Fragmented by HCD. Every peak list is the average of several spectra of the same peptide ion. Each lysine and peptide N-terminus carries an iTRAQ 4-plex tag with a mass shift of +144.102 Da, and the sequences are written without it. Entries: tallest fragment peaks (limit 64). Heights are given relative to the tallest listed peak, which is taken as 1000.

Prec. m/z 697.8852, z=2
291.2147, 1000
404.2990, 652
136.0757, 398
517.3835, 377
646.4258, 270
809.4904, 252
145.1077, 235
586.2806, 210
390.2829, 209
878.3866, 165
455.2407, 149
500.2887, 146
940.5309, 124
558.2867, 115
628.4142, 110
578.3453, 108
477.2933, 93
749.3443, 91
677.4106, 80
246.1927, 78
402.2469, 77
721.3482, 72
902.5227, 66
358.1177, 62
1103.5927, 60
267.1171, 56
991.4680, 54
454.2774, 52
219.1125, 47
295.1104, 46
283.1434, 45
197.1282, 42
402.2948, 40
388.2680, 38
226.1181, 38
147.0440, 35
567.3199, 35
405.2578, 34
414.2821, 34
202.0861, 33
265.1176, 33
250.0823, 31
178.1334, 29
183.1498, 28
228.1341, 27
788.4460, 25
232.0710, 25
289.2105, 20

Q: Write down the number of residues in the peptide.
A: It has 8 residues.

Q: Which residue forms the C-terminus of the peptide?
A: That is lysine (K).

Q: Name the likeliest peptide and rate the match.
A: FYMYEILK
Estimated probability: 99%

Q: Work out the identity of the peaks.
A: 136.0757 = Y immonium | 145.1077 = tag ion | 267.1171 = int(YM-CO) | 291.2147 = y1 | 295.1104 = int(YM) | 404.2990 = y2 | 455.2407 = b2 | 517.3835 = y3 | 558.2867 = a3 | 586.2806 = b3 | 628.4142 = y4-H2O | 646.4258 = y4 | 721.3482 = a4 | 749.3443 = b4 | 809.4904 = y5 | 878.3866 = b5 | 940.5309 = y6 | 991.4680 = b6 | 1103.5927 = y7

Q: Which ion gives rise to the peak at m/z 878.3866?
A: The peak at m/z 878.3866 is assigned to b5, which represents the first 5 residues (FYMYE), charge 1+.

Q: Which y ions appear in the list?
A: y1, y2, y3, y4, y5, y6 and y7.

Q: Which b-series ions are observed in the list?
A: b2, b3, b4, b5 and b6.